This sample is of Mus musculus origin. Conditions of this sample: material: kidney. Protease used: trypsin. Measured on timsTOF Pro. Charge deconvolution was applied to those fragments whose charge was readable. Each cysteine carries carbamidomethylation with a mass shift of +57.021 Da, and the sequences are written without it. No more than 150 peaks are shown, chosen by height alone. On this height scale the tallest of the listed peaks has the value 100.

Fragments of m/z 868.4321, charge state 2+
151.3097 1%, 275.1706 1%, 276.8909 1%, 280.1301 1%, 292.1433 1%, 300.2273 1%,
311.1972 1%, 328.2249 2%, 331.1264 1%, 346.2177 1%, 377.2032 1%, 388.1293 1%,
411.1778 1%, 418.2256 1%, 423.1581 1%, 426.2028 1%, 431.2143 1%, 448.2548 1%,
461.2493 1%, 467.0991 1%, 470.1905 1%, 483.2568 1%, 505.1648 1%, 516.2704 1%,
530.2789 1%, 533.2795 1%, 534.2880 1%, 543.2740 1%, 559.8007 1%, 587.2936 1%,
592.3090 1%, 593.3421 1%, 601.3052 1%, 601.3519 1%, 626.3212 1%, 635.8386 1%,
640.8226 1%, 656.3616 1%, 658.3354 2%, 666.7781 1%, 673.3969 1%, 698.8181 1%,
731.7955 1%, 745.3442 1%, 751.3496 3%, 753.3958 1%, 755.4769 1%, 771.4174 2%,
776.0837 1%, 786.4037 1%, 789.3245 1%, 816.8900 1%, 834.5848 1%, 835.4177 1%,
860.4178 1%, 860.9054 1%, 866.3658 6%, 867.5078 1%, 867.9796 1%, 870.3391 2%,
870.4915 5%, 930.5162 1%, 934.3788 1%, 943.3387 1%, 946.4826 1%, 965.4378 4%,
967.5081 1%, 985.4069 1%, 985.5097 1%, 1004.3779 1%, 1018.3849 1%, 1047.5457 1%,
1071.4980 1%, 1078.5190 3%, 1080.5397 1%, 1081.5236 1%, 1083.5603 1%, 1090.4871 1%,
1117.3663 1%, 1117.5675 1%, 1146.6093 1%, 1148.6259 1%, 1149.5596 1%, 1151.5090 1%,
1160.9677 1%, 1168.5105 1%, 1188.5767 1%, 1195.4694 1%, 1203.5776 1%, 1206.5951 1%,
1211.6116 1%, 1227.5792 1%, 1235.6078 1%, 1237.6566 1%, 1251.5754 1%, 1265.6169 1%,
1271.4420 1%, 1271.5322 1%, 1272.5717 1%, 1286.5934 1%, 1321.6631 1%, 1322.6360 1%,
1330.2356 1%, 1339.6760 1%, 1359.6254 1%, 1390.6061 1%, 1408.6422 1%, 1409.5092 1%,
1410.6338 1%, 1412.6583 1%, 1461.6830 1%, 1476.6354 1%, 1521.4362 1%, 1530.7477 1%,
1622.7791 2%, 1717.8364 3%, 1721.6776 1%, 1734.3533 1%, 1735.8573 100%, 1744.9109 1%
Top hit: LK[+86.0368]SDGALVDCGTSAQK
Chance of being right: 0.40
Lower-ranked matches: none
Observed mass: 1734.850 Da
Identified fragments: 275.17 [y2+], 300.23 [a2+], 311.20 [b2-NH3+], 328.22 [b2+], 331.13 [internal SDGA], 516.27 [y5-H2O+], 530.28 [b4+], 534.29 [y5+], 587.29 [b5+], 658.34 [b6+], 751.35 [y7+], 771.42 [b7+], 866.37 [y8+], 870.49 [b8+], 965.44 [y9+], 967.51 [b9-H2O+], 985.51 [b9+], 1078.52 [y10+], 1149.56 [y11+], 1188.58 [y12-H2O+], 1206.60 [y12+], 1286.59 [b12-NH3+], 1390.61 [y14-H2O+], 1408.64 [y14+], 1461.68 [b14+], 1622.78 [y15+], 1735.86 [parent+]